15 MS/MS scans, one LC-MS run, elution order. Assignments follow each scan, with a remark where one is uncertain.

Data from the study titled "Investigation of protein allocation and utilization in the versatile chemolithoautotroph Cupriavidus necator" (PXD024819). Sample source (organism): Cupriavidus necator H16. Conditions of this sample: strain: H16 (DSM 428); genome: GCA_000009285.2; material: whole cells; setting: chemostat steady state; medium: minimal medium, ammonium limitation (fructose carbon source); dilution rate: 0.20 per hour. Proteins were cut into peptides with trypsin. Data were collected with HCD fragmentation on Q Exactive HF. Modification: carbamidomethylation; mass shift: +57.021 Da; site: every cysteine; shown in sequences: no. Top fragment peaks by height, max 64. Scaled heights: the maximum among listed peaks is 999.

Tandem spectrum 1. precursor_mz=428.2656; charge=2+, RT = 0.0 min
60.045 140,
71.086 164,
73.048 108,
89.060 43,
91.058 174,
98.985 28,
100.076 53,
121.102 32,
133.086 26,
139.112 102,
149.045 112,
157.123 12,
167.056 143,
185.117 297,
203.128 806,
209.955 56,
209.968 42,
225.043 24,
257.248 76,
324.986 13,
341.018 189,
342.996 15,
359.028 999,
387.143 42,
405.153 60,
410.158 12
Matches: not identified

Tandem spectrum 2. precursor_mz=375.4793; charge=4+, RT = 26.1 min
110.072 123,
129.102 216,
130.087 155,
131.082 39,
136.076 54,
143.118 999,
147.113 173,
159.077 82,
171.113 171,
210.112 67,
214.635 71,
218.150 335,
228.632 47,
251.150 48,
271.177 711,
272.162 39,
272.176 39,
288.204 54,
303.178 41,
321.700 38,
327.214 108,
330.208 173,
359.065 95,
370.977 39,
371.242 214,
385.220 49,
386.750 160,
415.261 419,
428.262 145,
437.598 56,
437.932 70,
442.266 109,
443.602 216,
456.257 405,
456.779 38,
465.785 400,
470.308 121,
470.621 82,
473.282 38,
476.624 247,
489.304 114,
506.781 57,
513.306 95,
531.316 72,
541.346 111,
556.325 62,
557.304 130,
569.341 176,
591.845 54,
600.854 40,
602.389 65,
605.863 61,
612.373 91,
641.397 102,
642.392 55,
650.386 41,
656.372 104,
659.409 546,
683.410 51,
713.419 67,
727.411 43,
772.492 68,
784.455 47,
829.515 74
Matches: unassigned

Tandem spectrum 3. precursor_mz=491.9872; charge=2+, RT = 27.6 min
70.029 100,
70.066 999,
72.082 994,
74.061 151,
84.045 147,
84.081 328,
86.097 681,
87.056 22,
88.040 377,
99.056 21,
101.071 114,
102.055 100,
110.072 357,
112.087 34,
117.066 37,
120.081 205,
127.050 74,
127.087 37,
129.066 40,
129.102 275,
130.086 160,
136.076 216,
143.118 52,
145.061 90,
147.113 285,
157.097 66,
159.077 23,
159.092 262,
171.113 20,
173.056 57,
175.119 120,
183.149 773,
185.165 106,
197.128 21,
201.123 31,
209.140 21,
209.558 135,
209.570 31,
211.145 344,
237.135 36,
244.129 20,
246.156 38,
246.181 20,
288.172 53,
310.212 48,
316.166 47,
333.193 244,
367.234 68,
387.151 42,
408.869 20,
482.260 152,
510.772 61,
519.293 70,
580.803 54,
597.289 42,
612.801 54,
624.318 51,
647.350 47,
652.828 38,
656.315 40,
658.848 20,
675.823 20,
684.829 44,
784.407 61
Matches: unassigned

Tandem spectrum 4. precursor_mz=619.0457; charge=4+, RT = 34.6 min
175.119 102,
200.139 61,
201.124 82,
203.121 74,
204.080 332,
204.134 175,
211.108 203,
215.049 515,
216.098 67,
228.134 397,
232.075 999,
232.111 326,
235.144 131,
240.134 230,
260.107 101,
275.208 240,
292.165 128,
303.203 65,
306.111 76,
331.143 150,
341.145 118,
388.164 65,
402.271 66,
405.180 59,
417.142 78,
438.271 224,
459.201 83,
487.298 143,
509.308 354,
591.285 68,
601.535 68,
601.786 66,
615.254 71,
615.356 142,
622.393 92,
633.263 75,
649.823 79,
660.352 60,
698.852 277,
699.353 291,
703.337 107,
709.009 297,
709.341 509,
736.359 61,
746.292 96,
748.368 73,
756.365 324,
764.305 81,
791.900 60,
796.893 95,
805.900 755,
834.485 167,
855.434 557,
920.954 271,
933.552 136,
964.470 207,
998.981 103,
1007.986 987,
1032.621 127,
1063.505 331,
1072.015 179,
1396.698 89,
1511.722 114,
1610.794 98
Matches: unknown

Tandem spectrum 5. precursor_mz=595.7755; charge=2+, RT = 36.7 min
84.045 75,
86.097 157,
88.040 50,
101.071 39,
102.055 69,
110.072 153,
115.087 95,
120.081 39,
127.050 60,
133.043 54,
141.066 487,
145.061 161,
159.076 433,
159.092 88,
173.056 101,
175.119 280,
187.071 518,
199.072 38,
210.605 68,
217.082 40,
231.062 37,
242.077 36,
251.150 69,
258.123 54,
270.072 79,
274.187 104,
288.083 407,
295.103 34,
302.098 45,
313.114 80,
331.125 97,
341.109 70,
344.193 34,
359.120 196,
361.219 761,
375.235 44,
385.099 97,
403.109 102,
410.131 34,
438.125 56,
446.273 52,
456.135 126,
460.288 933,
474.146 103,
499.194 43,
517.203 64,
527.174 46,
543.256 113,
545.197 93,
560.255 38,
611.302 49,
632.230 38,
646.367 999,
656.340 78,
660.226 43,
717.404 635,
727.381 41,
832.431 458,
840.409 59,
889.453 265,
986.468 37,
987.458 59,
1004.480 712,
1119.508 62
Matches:
1) DADGCIEVVGR | favoured
Ion assignments: y1 (175.119), y7 (832.431), y8 (889.453), y9 (1004.480), b2 (187.071), b3 (302.098), b4 (359.120), b6 (632.230), y9-H2O (986.468), y9-NH3 (987.458), b4-H2O (341.109), a1 (88.040), a2 (159.076), a4 (331.125), immonium E-H2O (84.045), immonium L/I (86.097), immonium E (102.055), immonium C(cam) (133.043)
Probably mixed in: HLYEIASETQSEFTK (3+), giving b2 (251.150), b4 (543.256), y5 (611.302), b5 (656.340), b6 (727.381), y7 (840.409)

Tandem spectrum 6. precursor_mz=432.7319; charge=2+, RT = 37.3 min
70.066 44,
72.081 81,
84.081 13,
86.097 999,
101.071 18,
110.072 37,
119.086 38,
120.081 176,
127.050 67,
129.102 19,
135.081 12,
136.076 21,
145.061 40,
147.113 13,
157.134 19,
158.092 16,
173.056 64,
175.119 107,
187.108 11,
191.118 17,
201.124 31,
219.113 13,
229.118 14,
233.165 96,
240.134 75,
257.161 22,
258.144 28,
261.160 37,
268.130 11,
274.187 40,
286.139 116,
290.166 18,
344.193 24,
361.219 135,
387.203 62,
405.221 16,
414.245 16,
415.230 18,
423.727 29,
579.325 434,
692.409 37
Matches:
1) GDLFASVR | favoured
Ion assignments: y1 (175.119), y2 (274.187), y3 (361.219), y5 (579.325), y5++ (290.166), y6 (692.409), b2 (173.056), b3 (286.139), y1-NH3 (158.092), y2-NH3 (257.161), y3-NH3 (344.193), y4-H2O (414.245), y4-NH3 (415.230), b3-H2O (268.130), a2 (145.061), a3 (258.144), parent-H2O++ (423.727), int. SV (187.108), int. FA-CO (191.118), int. DL-CO (201.124), int. FA (219.113), int. DL (229.118), int. LF-CO (233.165), int. LF (261.160), immonium V (72.081), immonium L/I (86.097), immonium F (120.081)

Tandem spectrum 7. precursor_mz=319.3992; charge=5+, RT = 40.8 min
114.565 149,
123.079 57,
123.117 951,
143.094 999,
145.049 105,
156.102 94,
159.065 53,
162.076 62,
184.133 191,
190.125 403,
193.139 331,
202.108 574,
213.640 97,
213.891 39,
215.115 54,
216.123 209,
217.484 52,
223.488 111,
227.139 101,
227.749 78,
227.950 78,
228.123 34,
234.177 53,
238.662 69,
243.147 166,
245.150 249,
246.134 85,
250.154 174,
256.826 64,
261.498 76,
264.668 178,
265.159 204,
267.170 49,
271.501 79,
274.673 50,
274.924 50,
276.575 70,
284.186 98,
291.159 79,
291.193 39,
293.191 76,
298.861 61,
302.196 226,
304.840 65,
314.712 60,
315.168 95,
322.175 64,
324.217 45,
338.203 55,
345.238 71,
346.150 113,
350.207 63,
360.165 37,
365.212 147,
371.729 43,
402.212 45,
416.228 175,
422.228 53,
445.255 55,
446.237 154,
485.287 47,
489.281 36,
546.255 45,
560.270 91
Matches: no confident match

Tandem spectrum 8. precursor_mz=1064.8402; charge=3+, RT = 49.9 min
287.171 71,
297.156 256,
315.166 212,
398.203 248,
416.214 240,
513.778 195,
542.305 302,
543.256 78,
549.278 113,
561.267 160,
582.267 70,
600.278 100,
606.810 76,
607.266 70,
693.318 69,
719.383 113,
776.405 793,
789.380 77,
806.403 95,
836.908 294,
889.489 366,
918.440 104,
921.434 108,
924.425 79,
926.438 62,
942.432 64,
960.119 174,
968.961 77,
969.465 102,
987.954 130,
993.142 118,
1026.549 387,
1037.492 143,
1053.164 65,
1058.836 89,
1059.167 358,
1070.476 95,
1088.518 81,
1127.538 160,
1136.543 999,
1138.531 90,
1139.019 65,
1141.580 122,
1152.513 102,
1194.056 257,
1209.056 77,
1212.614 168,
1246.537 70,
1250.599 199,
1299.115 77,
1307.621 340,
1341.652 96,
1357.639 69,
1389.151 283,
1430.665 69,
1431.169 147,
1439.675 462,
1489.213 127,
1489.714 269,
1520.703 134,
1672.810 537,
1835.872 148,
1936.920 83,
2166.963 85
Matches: none found

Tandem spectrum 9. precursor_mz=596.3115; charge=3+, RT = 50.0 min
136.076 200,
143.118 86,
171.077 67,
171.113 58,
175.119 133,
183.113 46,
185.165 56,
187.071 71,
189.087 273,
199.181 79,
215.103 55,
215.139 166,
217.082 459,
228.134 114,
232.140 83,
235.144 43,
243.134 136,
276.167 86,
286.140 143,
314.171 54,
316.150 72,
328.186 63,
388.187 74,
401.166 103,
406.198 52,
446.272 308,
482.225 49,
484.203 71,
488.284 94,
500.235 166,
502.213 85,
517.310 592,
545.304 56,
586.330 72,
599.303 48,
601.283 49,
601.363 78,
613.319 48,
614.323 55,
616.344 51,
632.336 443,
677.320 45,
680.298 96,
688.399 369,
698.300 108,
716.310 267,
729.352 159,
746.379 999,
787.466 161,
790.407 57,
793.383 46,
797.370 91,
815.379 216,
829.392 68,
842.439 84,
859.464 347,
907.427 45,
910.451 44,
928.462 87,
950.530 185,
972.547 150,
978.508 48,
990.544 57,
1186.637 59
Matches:
1) YQAHASAAKAGVDQLTR | probable
2) SEVGEVDVLINNAGITR picked at isotope +1 | outside chance
Different peptides fit this precursor.
Ion assignments (first sequence): y1 (175.119), y2 (276.167), y4 (517.310), y5 (632.336), y8 (859.464), b9 (928.462), y5-H2O (614.323), y8-NH3 (842.439), b9-H2O (910.451), int. AGV (228.134), immonium Y (136.076)
Probably mixed in: ELYVSLVVDR (2+), giving b2 (243.134), b3 (406.198), y4 (488.284), y5 (601.363), y6 (688.399), y7 (787.466), y8 (950.530)

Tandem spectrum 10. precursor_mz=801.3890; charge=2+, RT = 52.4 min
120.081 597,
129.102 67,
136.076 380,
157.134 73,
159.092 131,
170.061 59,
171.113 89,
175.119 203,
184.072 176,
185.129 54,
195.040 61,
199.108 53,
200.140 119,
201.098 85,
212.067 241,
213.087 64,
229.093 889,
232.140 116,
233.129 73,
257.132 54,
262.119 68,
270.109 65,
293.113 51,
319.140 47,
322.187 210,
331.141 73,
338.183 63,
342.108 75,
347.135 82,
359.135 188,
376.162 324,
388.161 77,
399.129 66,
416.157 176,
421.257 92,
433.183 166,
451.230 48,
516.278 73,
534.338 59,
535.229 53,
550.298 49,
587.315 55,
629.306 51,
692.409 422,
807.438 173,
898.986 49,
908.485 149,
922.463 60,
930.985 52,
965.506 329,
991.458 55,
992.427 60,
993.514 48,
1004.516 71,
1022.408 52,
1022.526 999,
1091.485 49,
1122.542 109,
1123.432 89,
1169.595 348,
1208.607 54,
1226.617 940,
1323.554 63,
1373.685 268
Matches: no confident match

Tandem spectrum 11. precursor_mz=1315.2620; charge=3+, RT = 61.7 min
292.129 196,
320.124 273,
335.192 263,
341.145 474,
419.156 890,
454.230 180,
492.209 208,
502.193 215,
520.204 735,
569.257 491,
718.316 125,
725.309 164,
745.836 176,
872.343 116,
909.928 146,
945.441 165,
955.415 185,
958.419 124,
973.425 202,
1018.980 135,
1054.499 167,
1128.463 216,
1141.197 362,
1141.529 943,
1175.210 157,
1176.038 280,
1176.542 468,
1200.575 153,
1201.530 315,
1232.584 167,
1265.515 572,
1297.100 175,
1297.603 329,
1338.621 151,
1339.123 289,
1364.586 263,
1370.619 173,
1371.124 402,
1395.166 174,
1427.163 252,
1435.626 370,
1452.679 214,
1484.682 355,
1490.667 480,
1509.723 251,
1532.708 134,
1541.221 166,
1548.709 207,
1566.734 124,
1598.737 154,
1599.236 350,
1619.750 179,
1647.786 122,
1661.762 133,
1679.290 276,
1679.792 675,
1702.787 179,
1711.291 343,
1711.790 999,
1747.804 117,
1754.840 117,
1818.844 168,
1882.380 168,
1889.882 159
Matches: unassigned

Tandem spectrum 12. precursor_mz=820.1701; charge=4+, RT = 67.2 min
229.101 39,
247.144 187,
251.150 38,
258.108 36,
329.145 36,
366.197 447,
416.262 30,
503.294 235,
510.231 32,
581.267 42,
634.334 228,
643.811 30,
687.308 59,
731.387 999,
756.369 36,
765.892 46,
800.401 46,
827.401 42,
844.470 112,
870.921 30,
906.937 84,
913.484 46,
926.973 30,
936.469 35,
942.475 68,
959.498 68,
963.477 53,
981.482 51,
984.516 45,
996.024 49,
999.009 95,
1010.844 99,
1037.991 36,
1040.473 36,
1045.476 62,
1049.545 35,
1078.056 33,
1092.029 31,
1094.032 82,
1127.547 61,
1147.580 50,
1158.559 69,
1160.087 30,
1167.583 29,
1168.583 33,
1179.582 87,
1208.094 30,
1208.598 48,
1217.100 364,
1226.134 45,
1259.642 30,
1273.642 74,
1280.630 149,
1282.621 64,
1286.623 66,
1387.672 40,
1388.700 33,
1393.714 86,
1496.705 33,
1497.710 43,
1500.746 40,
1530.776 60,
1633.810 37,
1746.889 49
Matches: unidentified

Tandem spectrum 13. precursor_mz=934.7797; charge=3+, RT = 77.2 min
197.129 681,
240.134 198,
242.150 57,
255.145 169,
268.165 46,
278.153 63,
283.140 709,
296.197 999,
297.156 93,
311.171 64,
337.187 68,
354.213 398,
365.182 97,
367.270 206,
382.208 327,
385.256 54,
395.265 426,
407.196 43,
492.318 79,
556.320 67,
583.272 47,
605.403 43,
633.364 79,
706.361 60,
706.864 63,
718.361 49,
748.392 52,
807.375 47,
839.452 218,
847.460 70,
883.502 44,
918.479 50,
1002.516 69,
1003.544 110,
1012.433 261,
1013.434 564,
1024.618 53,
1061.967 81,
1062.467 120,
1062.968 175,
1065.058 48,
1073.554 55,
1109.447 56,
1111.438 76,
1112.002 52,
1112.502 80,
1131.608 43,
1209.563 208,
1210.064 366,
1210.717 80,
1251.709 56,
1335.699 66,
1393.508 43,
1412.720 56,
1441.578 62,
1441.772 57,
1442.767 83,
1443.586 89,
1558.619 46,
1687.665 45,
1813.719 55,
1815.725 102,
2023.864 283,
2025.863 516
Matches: no reliable match

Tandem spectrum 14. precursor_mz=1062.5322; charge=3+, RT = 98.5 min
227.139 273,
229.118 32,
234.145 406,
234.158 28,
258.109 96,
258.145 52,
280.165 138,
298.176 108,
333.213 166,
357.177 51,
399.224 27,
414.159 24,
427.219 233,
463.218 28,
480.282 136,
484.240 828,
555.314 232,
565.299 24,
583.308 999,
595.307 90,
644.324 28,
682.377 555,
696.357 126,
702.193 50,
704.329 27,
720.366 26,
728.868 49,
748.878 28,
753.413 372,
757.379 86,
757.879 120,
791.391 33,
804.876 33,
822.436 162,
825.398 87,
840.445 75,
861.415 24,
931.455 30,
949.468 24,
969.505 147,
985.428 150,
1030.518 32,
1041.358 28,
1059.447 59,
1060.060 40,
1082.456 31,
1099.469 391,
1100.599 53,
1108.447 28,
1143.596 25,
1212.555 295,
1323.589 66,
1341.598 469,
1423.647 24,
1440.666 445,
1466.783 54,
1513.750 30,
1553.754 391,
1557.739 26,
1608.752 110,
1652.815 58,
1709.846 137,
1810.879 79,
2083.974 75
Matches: unassigned

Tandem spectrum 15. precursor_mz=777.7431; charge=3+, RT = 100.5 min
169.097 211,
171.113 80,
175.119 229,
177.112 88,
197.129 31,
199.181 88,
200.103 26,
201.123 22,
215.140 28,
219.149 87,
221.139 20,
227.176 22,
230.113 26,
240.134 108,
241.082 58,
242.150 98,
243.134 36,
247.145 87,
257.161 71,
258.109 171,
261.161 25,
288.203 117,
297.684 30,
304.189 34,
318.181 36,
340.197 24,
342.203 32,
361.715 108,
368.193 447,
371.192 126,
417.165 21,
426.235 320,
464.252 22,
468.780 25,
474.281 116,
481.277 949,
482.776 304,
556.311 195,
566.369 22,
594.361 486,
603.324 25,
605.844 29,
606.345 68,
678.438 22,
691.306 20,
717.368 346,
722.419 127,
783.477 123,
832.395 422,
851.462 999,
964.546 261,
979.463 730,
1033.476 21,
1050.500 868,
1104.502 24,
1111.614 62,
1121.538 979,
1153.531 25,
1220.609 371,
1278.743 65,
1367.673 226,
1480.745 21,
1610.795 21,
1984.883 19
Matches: no reliable match